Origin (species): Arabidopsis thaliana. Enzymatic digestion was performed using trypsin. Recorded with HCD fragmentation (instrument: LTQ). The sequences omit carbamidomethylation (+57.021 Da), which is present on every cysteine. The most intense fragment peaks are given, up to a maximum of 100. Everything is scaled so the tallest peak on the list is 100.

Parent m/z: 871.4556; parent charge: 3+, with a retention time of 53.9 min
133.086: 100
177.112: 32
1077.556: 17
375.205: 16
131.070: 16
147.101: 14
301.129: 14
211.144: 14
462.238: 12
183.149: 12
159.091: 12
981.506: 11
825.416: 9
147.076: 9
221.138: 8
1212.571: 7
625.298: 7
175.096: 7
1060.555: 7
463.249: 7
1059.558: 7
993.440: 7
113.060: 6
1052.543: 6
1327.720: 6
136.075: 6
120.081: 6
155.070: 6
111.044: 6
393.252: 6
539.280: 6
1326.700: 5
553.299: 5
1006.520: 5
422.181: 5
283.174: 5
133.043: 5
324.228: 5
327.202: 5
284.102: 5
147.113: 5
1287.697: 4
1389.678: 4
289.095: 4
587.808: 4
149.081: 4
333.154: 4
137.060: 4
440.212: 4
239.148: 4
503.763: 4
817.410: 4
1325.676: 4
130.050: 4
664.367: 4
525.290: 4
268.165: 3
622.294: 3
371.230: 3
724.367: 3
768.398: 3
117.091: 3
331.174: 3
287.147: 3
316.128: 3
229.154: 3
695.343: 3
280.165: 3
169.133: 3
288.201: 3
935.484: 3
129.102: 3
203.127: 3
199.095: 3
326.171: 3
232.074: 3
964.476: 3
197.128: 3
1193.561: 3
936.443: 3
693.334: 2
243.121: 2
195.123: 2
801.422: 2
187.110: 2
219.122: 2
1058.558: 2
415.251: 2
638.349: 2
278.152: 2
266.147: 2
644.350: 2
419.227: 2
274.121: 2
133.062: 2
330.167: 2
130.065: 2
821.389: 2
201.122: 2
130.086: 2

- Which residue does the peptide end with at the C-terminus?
  That is lysine (K).

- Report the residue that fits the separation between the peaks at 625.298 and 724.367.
  Gap: 99.069 | Match: valine (V) | Residue mass: 99.068

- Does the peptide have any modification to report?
  No modification to report.

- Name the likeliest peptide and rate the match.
  IPDNLPLDGAAPLLCAGVTVYSPMK [secure]

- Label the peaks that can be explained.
  1077.556: b11
375.205: y3
211.144: b2
462.238: y4
183.149: a2
981.506: y9
825.416: y7
1212.571: y11
625.298: y5
1052.543: y10
136.075: Y immonium
553.299: b5
1006.520: b10
133.043: C(cam) immonium
324.228: LPL internal
147.113: y1
1287.697: b13
289.095: CAG internal
440.212: b4
724.367: y6
768.398: y14++
935.484: b9
129.102: y1-H2O
326.171: b3
964.476: y9-NH3
278.152: y2
130.086: y1-NH3

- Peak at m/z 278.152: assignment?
  What appears at m/z 278.152 is y2, namely the last 2 residues (MK), charge 1+.